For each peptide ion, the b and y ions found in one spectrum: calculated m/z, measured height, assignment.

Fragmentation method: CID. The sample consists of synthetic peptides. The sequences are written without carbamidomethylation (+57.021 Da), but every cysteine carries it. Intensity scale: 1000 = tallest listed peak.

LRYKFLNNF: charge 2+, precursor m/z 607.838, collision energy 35
270.192=343 <b(2)>, 280.129=250 <y(2)>,
281.179=37 <b(4)++>, 354.713=34 <b(5)++>,
394.172=209 <y(3)>, 411.255=128 <b(6)++>,
433.256=140 <b(3)>, 468.277=413 <b(7)++>,
473.245=145 <y(7)++>, 507.256=261 <y(4)>,
525.298=843 <b(8)++>, 551.296=93 <y(8)++>,
561.351=945 <b(4)>, 654.325=195 <y(5)>,
708.419=542 <b(5)>, 782.420=63 <y(6)>,
821.503=1000 <b(6)>, 935.546=586 <b(7)>,
945.483=247 <y(7)>, 1049.589=73 <b(8)>

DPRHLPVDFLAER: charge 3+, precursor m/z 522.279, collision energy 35
175.119=45 <y(1)>, 185.098=10 <b(3)++>,
188.103=1 <y(3)++>, 213.087=6 <b(2)>,
304.162=48 <y(2)>, 310.169=114 <b(5)++>,
318.179=40 <y(5)++>, 358.696=100 <b(6)++>,
369.188=14 <b(3)>, 375.199=396 <y(3)>,
408.230=826 <b(7)++>, 425.227=11 <y(7)++>,
465.743=331 <b(8)++>, 473.753=1000 <y(8)++>,
488.283=269 <y(4)>, 506.247=161 <b(4)>,
530.295=42 <y(9)++>, 539.277=261 <b(9)++>,
595.819=159 <b(10)++>, 598.825=33 <y(10)++>,
619.331=298 <b(5)>, 631.338=52 <b(11)++>,
635.351=388 <y(5)>, 676.875=31 <y(11)++>,
695.859=52 <b(12)++>, 750.378=576 <y(6)>,
815.452=44 <b(7)>, 849.446=82 <y(7)>,
930.479=12 <b(8)>, 946.499=190 <y(8)>,
1077.548=5 <b(9)>

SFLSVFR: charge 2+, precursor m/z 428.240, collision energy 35
175.119=14 <y(1)>, 235.108=426 <b(2)>,
311.190=46 <y(5)++>, 322.187=86 <y(2)>,
348.192=241 <b(3)>, 421.256=89 <y(3)>,
435.224=20 <b(4)>, 508.288=506 <y(4)>,
534.292=25 <b(5)>, 621.372=1000 <y(5)>,
681.361=10 <b(6)>, 768.440=2 <y(6)>

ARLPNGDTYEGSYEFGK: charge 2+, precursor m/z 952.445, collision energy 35
341.230=54 <b(3)>, 351.203=194 <y(3)>,
413.214=11 <b(8)++>, 480.245=137 <y(4)>,
540.238=22 <y(9)++>, 552.325=11 <b(5)>,
559.267=20 <b(10)++>, 631.294=99 <b(12)++>,
643.309=56 <y(5)>, 648.275=17 <y(11)++>,
712.826=57 <b(13)++>, 724.374=1000 <b(7)>,
730.341=102 <y(6)>, 733.807=28 <y(13)++>,
777.347=14 <b(14)++>, 787.362=523 <y(7)>,
825.421=107 <b(8)>, 838.876=61 <y(15)++>,
850.881=108 <b(15)++>, 916.405=382 <y(8)>,
988.485=190 <b(9)>, 1079.468=92 <y(9)>,
1117.527=642 <b(10)>, 1174.549=108 <b(11)>,
1180.516=702 <y(10)>, 1261.581=135 <b(12)>,
1295.543=19 <y(11)>, 1424.644=224 <b(13)>,
1466.607=19 <y(13)>, 1553.687=566 <b(14)>,
1563.660=96 <y(14)>, 1676.744=32 <y(15)>,
1700.755=252 <b(15)>, 1757.777=70 <b(16)>

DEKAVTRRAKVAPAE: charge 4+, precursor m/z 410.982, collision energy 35
148.060=57 <y(1)>, 187.090=1 <b(3)++>,
219.098=7 <y(2)>, 222.608=1 <b(4)++>,
245.077=5 <b(2)>, 267.480=1 <b(7)+++>,
272.142=1 <b(5)++>, 281.168=1 <y(8)+++>,
307.679=1 <y(6)++>, 316.150=3 <y(3)>,
322.666=2 <b(6)++>, 333.202=2 <y(9)+++>,
343.193=3 <b(9)+++>, 343.198=3 <y(7)++>,
373.172=21 <b(3)>, 387.187=5 <y(4)>,
399.907=61 <y(11)+++>, 418.914=1 <b(11)+++>,
421.248=1 <y(8)++>, 423.586=2 <y(12)+++>,
442.593=22 <b(12)+++>, 444.209=2 <b(4)>,
466.284=62 <y(13)+++>, 474.944=80 <b(13)+++>,
478.767=1 <b(8)++>, 498.623=1000 <b(14)+++>,
509.298=17 <y(14)+++>, 514.286=9 <b(9)++>,
543.277=2 <b(5)>, 578.333=1 <b(10)++>,
599.357=1 <y(11)++>, 663.386=7 <b(12)++>,
685.388=1 <y(7)>, 698.923=8 <y(13)++>,
711.912=3 <b(13)++>, 800.426=1 <b(7)>,
841.489=1 <y(8)>

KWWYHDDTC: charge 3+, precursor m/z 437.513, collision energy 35
158.094=1 <b(2)++>, 179.048=168 <y(1)>,
251.134=5 <b(3)++>, 280.096=16 <y(2)>,
315.182=4 <b(2)>, 324.108=6 <y(5)++>,
332.666=3 <b(4)++>, 395.123=63 <y(3)>,
401.195=30 <b(5)++>, 405.640=9 <y(6)++>,
501.261=8 <b(3)>, 510.150=18 <y(4)>,
516.222=53 <b(7)++>, 566.746=1000 <b(8)++>,
591.719=35 <y(8)++>, 647.209=38 <y(5)>,
664.324=3 <b(4)>, 801.383=3 <b(5)>,
810.272=1 <y(6)>, 916.410=1 <b(6)>,
996.352=1 <y(7)>, 1031.437=1 <b(7)>,
1132.485=1 <b(8)>

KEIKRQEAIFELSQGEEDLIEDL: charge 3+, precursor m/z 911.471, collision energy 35
258.145=2 <b(2)>, 328.216=1 <b(5)++>,
371.229=4 <b(3)>, 376.171=29 <y(3)>,
392.245=1 <b(6)++>, 456.767=14 <b(7)++>,
489.255=14 <y(4)>, 492.285=24 <b(8)++>,
499.324=5 <b(4)>, 548.827=106 <b(9)++>,
602.340=22 <y(5)>, 622.362=104 <b(10)++>,
655.425=15 <b(5)>, 686.883=154 <b(11)++>,
717.367=11 <y(6)>, 743.425=308 <b(12)++>,
783.484=11 <b(6)>, 786.941=291 <b(13)++>,
846.409=73 <y(7)>, 850.970=191 <b(14)++>,
879.481=51 <b(15)++>, 944.002=86 <b(16)++>,
975.452=8 <y(8)>, 983.563=10 <b(8)>,
1008.523=83 <b(17)++>, 1032.473=37 <y(9)>,
1066.037=221 <b(18)++>, 1096.647=10 <b(9)>,
1117.545=43 <y(19)++>, 1122.579=449 <b(19)++>,
1160.532=28 <y(10)>, 1179.121=1000 <b(20)++>,
1238.134=25 <y(21)++>, 1243.642=386 <b(21)++>,
1243.716=386 <b(10)>, 1247.564=54 <y(11)>,
1301.156=119 <b(22)++>, 1360.648=30 <y(12)>,
1372.758=4 <b(11)>, 1485.842=3 <b(12)>,
1489.690=8 <y(13)>, 1572.874=1 <b(13)>,
1636.759=18 <y(14)>, 1749.843=3 <y(15)>,
1820.880=1 <y(16)>

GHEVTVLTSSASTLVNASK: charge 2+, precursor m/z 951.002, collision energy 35
305.182=42 <y(3)>, 324.130=91 <b(3)>,
419.225=184 <y(4)>, 423.199=138 <b(4)>,
489.267=17 <y(10)++>, 506.259=137 <b(10)++>,
518.293=142 <y(5)>, 524.246=97 <b(5)>,
583.307=10 <y(12)++>, 623.315=414 <b(6)>,
631.377=157 <y(6)>, 689.383=8 <y(14)++>,
692.359=34 <b(14)++>, 732.425=190 <y(7)>,
736.399=676 <b(7)>, 798.915=8 <b(16)++>,
819.457=579 <y(8)>, 834.434=45 <b(17)++>,
837.446=557 <b(8)>, 877.950=17 <b(18)++>,
890.494=406 <y(9)>, 922.492=19 <y(18)++>,
924.479=355 <b(9)>, 977.526=525 <y(10)>,
1011.511=129 <b(10)>, 1064.558=1000 <y(11)>,
1082.548=189 <b(11)>, 1165.606=940 <y(12)>,
1169.580=159 <b(12)>, 1270.627=53 <b(13)>,
1278.690=962 <y(13)>, 1377.758=213 <y(14)>,
1383.711=181 <b(14)>, 1478.806=304 <y(15)>,
1482.780=423 <b(15)>, 1577.875=118 <y(16)>,
1596.823=77 <b(16)>, 1667.860=100 <b(17)>,
1706.917=115 <y(17)>